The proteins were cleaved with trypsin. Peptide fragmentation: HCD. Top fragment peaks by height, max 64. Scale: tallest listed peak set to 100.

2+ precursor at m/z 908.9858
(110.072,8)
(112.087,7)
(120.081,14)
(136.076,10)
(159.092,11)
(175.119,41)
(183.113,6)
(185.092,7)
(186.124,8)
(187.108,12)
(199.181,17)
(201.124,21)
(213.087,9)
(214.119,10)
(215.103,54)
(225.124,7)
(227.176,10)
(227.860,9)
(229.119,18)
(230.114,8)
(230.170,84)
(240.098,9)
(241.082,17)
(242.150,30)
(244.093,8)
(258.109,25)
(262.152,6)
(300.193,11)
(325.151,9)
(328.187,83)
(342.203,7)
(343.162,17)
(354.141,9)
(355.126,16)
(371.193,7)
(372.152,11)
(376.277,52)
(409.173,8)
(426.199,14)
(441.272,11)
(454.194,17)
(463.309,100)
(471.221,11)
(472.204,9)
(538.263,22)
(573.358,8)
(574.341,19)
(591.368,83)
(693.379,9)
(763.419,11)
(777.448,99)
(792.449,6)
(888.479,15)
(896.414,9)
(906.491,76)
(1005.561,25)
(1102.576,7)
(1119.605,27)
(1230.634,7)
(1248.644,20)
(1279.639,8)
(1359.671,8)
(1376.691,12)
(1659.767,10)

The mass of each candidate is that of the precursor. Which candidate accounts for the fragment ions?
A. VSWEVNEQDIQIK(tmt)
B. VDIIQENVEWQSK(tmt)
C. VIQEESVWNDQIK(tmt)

B
A count of matched b and y ions gives 2 for A, 11 for B and 1 for C.

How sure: 99%
What each peak is: 159.092 (imm(W)), 186.124 (NV-CO internal), 187.108 (a2), 199.181 (II-CO internal), 201.124 (DI-CO internal), 214.119 (NV internal), 215.103 (b2), 227.176 (II internal), 229.119 (DI internal), 230.114 (QE-CO internal), 230.170 (tag ion), 240.098 (QE-H2O internal), 242.150 (IQ internal), 244.093 (EN internal), 258.109 (QE internal), 300.193 (a3), 325.151 (ENV-H2O internal), 328.187 (b3), 342.203 (DII internal), 343.162 (ENV internal), 354.141 (QEN-H2O internal), 371.193 (IQE internal), 372.152 (QEN internal), 376.277 (y1), 441.272 (b4), 463.309 (y2), 471.221 (QENV internal), 472.204 (ENVE internal), 573.358 (y3-H2O), 574.341 (y3-NH3), 591.368 (y3), 777.448 (y4), 888.479 (y5-H2O), 906.491 (y5), 1005.561 (y6), 1102.576 (y7-NH3), 1119.605 (y7), 1230.634 (y8-H2O), 1248.644 (y8), 1359.671 (y9-NH3)